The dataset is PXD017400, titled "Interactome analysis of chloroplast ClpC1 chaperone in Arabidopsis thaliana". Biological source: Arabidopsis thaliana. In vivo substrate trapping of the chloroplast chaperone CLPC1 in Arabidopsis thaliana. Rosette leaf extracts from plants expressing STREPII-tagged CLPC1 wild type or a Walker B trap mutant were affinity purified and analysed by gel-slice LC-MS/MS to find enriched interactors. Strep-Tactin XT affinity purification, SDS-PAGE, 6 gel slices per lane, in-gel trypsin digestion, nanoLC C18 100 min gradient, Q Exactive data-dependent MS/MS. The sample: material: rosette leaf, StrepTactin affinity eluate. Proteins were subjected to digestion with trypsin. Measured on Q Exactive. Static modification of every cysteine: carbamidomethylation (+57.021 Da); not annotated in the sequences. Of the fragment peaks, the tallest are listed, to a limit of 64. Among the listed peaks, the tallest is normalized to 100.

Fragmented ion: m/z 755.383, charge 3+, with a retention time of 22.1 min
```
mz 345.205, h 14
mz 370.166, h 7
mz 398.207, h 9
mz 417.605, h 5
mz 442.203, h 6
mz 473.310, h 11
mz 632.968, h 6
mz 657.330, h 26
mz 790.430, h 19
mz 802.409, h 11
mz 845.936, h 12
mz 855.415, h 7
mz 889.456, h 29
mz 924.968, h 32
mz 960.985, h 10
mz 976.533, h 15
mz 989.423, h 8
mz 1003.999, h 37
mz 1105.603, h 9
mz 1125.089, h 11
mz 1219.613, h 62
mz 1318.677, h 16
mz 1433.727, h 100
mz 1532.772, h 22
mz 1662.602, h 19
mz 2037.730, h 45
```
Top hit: ASVSAASSAVDVNESVTSEKPTK - secure
Molecular formula: C93H158N26O39
Bond coverage: 12 of 22
Neutral mass: 2263.127 Da
Peptide ends: one end was not made by the enzyme
Stretches of unproven order: A1-V3, S4-A5, N13-E14, S15-V16, T17-E19, K20-K23
What each peak is: 1433.727 (y13); 1219.613 (y11); 1003.999 (y20 2+); 924.968 (y18 2+); 889.456 (y17 2+); 1532.772 (y14); 790.430 (y7); 1318.677 (y12); 976.533 (y9); 845.936 (y16 2+); 802.409 (y15 2+); 473.310 (y4); 398.207 (b5-H2O)